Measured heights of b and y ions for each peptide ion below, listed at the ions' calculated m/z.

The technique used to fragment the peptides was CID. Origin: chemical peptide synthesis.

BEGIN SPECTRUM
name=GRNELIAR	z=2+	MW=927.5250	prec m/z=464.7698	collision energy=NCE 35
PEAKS
175.119 67 [y1]
214.130 20 [b2]
229.111 27 [b4^2+]
246.156 38 [y2]
285.653 3 [b5^2+]
301.187 3 [y5^2+]
328.173 20 [b3]
342.195 16 [b6^2+]
358.208 3 [y6^2+]
359.240 50 [y3]
377.714 5 [b7^2+]
436.259 22 [y7^2+]
457.215 70 [b4]
472.324 83 [y4]
570.299 39 [b5]
601.367 39 [y5]
683.383 89 [b6]
715.410 89 [y6]
754.421 100 [b7]
END SPECTRUM

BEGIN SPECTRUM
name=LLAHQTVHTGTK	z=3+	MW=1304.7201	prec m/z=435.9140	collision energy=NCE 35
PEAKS
147.113 1 [y1]
227.175 16 [b2]
272.148 5 [y5^2+]
298.213 2 [b3]
305.182 2 [y3]
332.692 1 [b6^2+]
372.206 2 [y7^2+]
406.230 10 [y4]
450.756 1 [b8^2+]
501.280 2 [b9^2+]
504.765 37 [y9^2+]
529.791 8 [b10^2+]
540.283 100 [y10^2+]
543.289 11 [y5]
563.330 2 [b5]
580.315 5 [b11^2+]
596.825 35 [y11^2+]
642.357 2 [y6]
664.378 2 [b6]
743.405 4 [y7]
763.446 2 [b7]
871.463 6 [y8]
END SPECTRUM

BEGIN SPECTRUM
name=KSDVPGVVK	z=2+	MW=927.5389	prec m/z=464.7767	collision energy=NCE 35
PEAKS
147.113 10 [y1]
201.639 4 [y4^2+]
216.134 4 [b2]
246.181 10 [y2]
331.161 10 [b3]
342.190 6 [b7^2+]
391.724 2 [b8^2+]
400.729 6 [y8^2+]
402.271 4 [y4]
430.230 12 [b4]
499.324 29 [y5]
527.282 2 [b5]
584.304 4 [b6]
598.392 20 [y6]
683.372 24 [b7]
713.419 20 [y7]
782.441 37 [b8]
800.451 100 [y8]
END SPECTRUM

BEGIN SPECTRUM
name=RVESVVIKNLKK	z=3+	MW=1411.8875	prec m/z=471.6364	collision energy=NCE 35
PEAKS
147.113 9 [y1]
275.208 2 [y2]
286.164 1 [b5^2+]
315.719 4 [y5^2+]
335.698 2 [b6^2+]
372.261 8 [y6^2+]
385.219 7 [b3]
388.292 4 [y3]
392.240 1 [b7^2+]
421.795 12 [y7^2+]
456.287 11 [b8^2+]
502.335 14 [y4]
513.309 7 [b9^2+]
514.845 6 [y9^2+]
569.851 14 [b10^2+]
571.320 38 [b5]
579.366 2 [y10^2+]
628.900 4 [y11^2+]
630.430 19 [y5]
633.898 100 [b11^2+]
670.388 39 [b6]
743.514 14 [y6]
783.472 31 [b7]
842.582 4 [y7]
911.567 6 [b8]
1025.610 2 [b9]
1138.694 1 [b10]
END SPECTRUM

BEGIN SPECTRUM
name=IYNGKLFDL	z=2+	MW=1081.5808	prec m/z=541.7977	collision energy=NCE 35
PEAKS
247.129 7 [y2]
277.155 28 [b2]
391.198 7 [b3]
394.197 3 [y3]
448.219 3 [b4]
476.250 21 [b8^2+]
485.256 8 [y8^2+]
507.281 3 [y4]
576.314 2 [b5]
635.376 3 [y5]
689.398 2 [b6]
692.398 20 [y6]
806.441 100 [y7]
836.466 13 [b7]
951.493 8 [b8]
969.504 10 [y8]
END SPECTRUM

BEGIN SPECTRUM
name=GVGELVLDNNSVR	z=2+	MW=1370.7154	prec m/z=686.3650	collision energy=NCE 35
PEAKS
274.187 3 [y2]
343.161 5 [b4]
361.219 7 [y3]
456.245 13 [b5]
458.746 2 [y8^2+]
475.262 8 [y4]
515.288 2 [y9^2+]
555.314 33 [b6]
579.809 2 [y10^2+]
589.305 20 [y5]
608.320 10 [y11^2+]
657.854 9 [y12^2+]
668.398 40 [b7]
704.332 59 [y6]
783.425 10 [b8]
817.416 100 [y7]
897.468 2 [b9]
916.485 48 [y8]
1011.511 4 [b10]
1029.569 20 [y9]
1098.543 2 [b11]
1197.611 5 [b12]
1215.633 3 [y11]
END SPECTRUM

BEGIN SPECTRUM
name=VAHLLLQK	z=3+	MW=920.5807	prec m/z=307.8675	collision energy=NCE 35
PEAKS
147.113 2 [y1]
194.631 1 [y3^2+]
251.173 1 [y4^2+]
267.674 3 [b5^2+]
275.171 2 [y2]
376.245 5 [y6^2+]
388.255 14 [y3]
411.763 100 [y7^2+]
421.256 2 [b4]
501.340 3 [y4]
534.340 2 [b5]
END SPECTRUM

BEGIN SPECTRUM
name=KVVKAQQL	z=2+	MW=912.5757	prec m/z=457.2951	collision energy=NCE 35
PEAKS
228.171 17 [b2]
260.160 12 [y2]
327.239 52 [b3]
343.713 2 [y6^2+]
388.219 7 [y3]
391.748 30 [b7^2+]
393.248 12 [y7^2+]
526.371 9 [b5]
587.351 24 [y5]
654.430 23 [b6]
686.420 100 [y6]
782.488 1 [b7]
785.488 91 [y7]
END SPECTRUM

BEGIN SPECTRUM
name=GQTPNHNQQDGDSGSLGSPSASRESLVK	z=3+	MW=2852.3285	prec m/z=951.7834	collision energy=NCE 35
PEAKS
287.135 3 [b3]
446.297 8 [y4]
488.775 3 [y9^2+]
498.231 1 [b5]
503.228 1 [b9^2+]
537.301 18 [y10^2+]
580.817 8 [y11^2+]
589.253 1 [b11^2+]
609.328 14 [y12^2+]
635.290 9 [b6]
646.766 3 [b12^2+]
665.870 8 [y13^2+]
690.282 4 [b13^2+]
709.386 10 [y14^2+]
731.441 6 [y6]
737.897 9 [y15^2+]
749.333 6 [b7]
762.309 9 [b15^2+]
781.413 100 [y16^2+]
818.473 16 [y7]
838.926 10 [y17^2+]
847.362 5 [b17^2+]
867.437 95 [y18^2+]
877.391 9 [b8]
889.510 5 [y8]
890.878 65 [b18^2+]
924.950 11 [y19^2+]
976.542 8 [y9]
988.980 6 [y20^2+]
1005.450 6 [b9]
1053.009 4 [y21^2+]
1061.955 4 [b22^2+]
1073.595 59 [y10]
1110.030 29 [y22^2+]
1120.477 38 [b10]
1140.005 3 [b23^2+]
1160.627 13 [y11]
1177.498 3 [b11]
1178.560 18 [y23^2+]
1204.526 14 [b24^2+]
1217.648 38 [y12]
1235.581 5 [y24^2+]
1248.042 8 [b25^2+]
1284.108 66 [y25^2+]
1292.525 33 [b12]
1304.585 22 [b26^2+]
1330.733 6 [y13]
1334.631 10 [y26^2+]
1354.119 35 [b27^2+]
1379.557 5 [b13]
1417.765 3 [y14]
1436.578 3 [b14]
1474.786 3 [y15]
1523.611 3 [b15]
1561.818 5 [y16]
1636.695 4 [b16]
1693.716 1 [b17]
1733.866 4 [y18]
1780.748 3 [b18]
END SPECTRUM

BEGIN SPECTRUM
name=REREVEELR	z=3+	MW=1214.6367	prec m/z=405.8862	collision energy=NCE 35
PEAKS
175.119 12 [y1]
221.630 6 [b3^2+]
286.151 15 [b2]
288.203 74 [y2]
335.685 4 [b5^2+]
387.703 2 [y6^2+]
400.206 60 [b6^2+]
417.246 9 [y3]
442.252 3 [b3]
464.728 100 [b7^2+]
465.754 44 [y7^2+]
521.270 23 [b8^2+]
530.275 13 [y8^2+]
546.288 12 [y4]
645.357 5 [y5]
774.399 2 [y6]
END SPECTRUM

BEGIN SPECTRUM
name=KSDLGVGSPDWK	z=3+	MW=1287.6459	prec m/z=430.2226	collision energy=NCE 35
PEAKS
147.113 8 [y1]
251.137 4 [b5^2+]
273.140 56 [y4^2+]
300.671 56 [b6^2+]
316.656 8 [y5^2+]
329.182 40 [b7^2+]
331.161 8 [b3]
333.192 56 [y2]
345.166 72 [y6^2+]
372.698 92 [b8^2+]
394.701 12 [y7^2+]
421.224 64 [b9^2+]
423.211 8 [y8^2+]
444.245 12 [b4]
448.219 4 [y3]
478.738 8 [b10^2+]
479.753 12 [y9^2+]
501.267 88 [b5]
537.267 16 [y10^2+]
545.272 100 [y4]
571.777 40 [b11^2+]
580.783 68 [y11^2+]
600.335 68 [b6]
632.304 20 [y5]
657.357 8 [b7]
689.325 68 [y6]
744.389 16 [b8]
END SPECTRUM

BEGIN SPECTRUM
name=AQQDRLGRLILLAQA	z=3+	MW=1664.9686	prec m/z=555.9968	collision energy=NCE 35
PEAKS
200.103 12 [b2]
218.114 6 [y2]
289.151 8 [y3]
356.690 4 [b6^2+]
385.201 4 [b7^2+]
402.235 4 [y4]
443.188 6 [b4]
463.252 4 [b8^2+]
477.808 4 [y9^2+]
515.319 6 [y5]
519.794 13 [b9^2+]
534.350 21 [y10^2+]
576.336 25 [b10^2+]
632.878 23 [b11^2+]
689.420 100 [b12^2+]
724.938 83 [b13^2+]
733.944 10 [y13^2+]
741.487 15 [y7]
788.968 67 [b14^2+]
END SPECTRUM